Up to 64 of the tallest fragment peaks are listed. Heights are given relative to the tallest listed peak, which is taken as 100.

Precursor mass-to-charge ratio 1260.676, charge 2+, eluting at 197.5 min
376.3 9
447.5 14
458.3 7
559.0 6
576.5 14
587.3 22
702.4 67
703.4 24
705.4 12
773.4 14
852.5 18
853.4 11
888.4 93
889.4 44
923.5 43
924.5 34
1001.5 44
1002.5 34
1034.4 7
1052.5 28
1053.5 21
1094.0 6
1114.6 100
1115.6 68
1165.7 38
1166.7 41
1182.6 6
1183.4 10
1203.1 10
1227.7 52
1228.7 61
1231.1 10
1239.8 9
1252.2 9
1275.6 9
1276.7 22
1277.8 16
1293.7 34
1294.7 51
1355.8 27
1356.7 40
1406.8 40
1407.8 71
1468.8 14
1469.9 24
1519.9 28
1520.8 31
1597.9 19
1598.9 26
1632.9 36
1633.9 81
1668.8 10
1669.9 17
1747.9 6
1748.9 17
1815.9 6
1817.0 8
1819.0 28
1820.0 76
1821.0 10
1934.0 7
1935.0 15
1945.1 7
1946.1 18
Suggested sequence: (tmt)-DLEDADLLIQLEAFEEAK(tmt) (99%)
Calculated mass: 2519.3412 Da
Bonds covered: 16 of 17
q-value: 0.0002
Protein: Inverted formin-2 (Inf2, Q0GNC1)
Precursor neutral mass: 2519.337 Da
Order not shown by the fragments: D1-L2
Identified fragments:
376.3	y(1)
447.5	y(2)
458.3	b(2)
576.5	y(3)
587.3	b(3)
702.4	b(4)
703.4	b(4) isotope
705.4	y(4)
773.4	b(5)
852.5	y(5)
853.4	y(5) isotope
888.4	b(6)
889.4	b(6) isotope
923.5	y(6)
1001.5	b(7)
1002.5	b(7) isotope
1034.4	y(7)-H2O
1052.5	y(7)
1053.5	y(7) isotope
1114.6	b(8)
1115.6	b(8) isotope
1165.7	y(8)
1227.7	b(9)
1275.6	y(9)-H2O
1276.7	y(9)-NH3
1277.8	y(9)-NH3 isotope
1293.7	y(9)
1355.8	b(10)
1406.8	y(10)
1468.8	b(11)
1519.9	y(11)
1520.8	y(11) isotope
1597.9	b(12)
1632.9	y(12)
1668.8	b(13)
1747.9	y(13)
1815.9	b(14)
1817.0	b(14) isotope
1819.0	y(14)
1934.0	y(15)
1945.1	b(15)

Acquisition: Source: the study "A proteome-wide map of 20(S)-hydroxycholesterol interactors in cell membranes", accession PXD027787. Origin (species): Mus musculus. Experimental condition: strain: NIH3T3; material: cell lysate; extract: biotinylated 20(S)-hydroxycholesterol probe pulldown; method: TMT6plex labelling, real-time search. The digestion used trypsin. For these spectra the fragmentation method was CID. Fragment masses are of low resolution, good to about 0.5 m/z.